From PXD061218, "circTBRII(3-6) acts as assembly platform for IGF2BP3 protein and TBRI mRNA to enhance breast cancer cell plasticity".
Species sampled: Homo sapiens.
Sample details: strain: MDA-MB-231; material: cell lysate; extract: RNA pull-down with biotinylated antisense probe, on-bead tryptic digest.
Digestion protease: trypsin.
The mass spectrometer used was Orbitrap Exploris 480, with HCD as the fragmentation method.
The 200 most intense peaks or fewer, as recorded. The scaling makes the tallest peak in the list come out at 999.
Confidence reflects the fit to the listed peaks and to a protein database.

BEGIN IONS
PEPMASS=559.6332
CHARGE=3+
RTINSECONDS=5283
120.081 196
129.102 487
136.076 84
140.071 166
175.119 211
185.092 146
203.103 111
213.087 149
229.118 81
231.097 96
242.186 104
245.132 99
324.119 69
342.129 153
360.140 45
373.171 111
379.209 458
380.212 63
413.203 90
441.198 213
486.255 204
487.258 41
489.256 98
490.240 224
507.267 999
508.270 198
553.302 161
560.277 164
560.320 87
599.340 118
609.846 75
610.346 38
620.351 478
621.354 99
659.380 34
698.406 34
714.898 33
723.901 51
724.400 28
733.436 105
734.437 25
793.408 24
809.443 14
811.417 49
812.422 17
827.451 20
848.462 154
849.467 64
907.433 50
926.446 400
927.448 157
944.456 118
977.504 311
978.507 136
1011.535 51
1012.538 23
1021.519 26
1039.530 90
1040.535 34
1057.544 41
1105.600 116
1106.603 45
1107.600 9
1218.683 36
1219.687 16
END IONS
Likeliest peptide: ETEVLKEDIIQGFR
How sure: 0.99
Formula: C74H121N19O25
Calculated monoisotopic mass: 1675.8781 Da
Matched intensity: 79%
Bond coverage: 11 of 13
Source protein: X-ray repair cross-complementing protein 5 (XRCC5, P13010)
Position in protein: 302-315
Protein's organism: Homo sapiens
Order not shown by the fragments: E1-T2, G12-F13
Fragment annotation:
507.267 y_4
620.351 y_5
379.209 y_3
926.446 b_8-H2O
977.504 y_8
490.240 y_4-NH3
441.198 b_4-H2O
175.119 y_1
486.255 LKED internal
508.270 y_4 isotope
120.081 imm. F
553.302 y_9^2
927.448 b_8-H2O isotope
848.462 y_7
342.129 b_3-H2O
213.087 b_2-H2O
978.507 y_8 isotope
944.456 b_8
1105.600 y_9
203.103 a_2
373.171 KED internal
733.436 y_6
242.186 LK internal
621.354 y_5 isotope
489.256 y_8^2
231.097 b_2
1039.530 b_9-H2O
229.118 EV internal
609.846 y_10^2
849.467 y_7 isotope
380.212 y_3 isotope
723.901 y_12^2
811.417 b_7-H2O
1106.603 y_9 isotope
360.140 b_3
487.258 LKED internal isotope
1057.544 b_9
610.346 y_10^2 isotope
1218.683 y_10
659.380 y_11^2
1040.535 b_9-H2O isotope
714.898 y_12-H2O^2
724.400 y_12^2 isotope
734.437 y_6 isotope
812.422 b_7-H2O isotope
1219.687 y_10 isotope
1107.600 y_9 2nd isotope